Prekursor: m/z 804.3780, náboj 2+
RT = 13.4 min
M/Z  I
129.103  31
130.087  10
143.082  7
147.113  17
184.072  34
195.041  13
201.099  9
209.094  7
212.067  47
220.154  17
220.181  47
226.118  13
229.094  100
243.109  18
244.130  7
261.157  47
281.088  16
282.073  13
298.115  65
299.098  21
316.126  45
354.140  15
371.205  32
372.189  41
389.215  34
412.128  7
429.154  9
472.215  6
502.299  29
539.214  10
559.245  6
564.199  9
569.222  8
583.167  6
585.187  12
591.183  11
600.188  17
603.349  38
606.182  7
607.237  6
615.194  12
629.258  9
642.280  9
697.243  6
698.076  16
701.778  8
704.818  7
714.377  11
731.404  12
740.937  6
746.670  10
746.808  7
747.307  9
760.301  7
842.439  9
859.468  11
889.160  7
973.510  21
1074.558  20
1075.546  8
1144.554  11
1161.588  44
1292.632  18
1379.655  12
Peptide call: NNSMSTNQQTIQNK
Confidence: 0.99
Modifications: none; Chemical formula: C62H106N22O26S; Share of listed intensity explained: 66%; Bonds covered: 12 of 13; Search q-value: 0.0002; Protein match: Uncharacterized protein (PF3D7_1036900, A0A143ZYL5); Position in protein: 1452-1465; Species: Plasmodium falciparum
Peak assignments: 129.103 -> y1-H2O, 130.087 -> y1-NH3, 147.113 -> y1, 201.099 -> a2, 212.067 -> b2-NH3, 229.094 -> b2, 243.109 -> int. NQ, 244.130 -> y2-NH3, 261.157 -> y2, 298.115 -> b3-H2O, 299.098 -> b3-NH3, 316.126 -> b3, 371.205 -> y3-H2O, 372.189 -> y3-NH3, 389.215 -> y3, 429.154 -> b4-H2O, 472.215 -> int. TNQQ, 502.299 -> y4, 603.349 -> y5, 714.377 -> y6-NH3, 731.404 -> y6, 842.439 -> y7-NH3, 859.468 -> y7, 973.510 -> y8, 1074.558 -> y9, 1144.554 -> y10-NH3, 1161.588 -> y10, 1292.632 -> y11, 1379.655 -> y12

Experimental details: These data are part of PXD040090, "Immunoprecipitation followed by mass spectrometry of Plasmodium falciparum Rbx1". Sample from Plasmodium falciparum 3D7. Parasite lysates (NP-40) immunoprecipitated with Myc-Trap beads; eluates stacked on SDS-PAGE, in-gel trypsin digestion; LC-MS/MS on Q Exactive HF with HCD fragmentation. Recorded for this sample: genotype: episomal PfRbx1-myc expression; treatment: Myc-Trap immunoprecipitation; extract: anti-Myc immunoprecipitate eluate. Digested with trypsin. Run on Q Exactive HF, fragmented with HCD.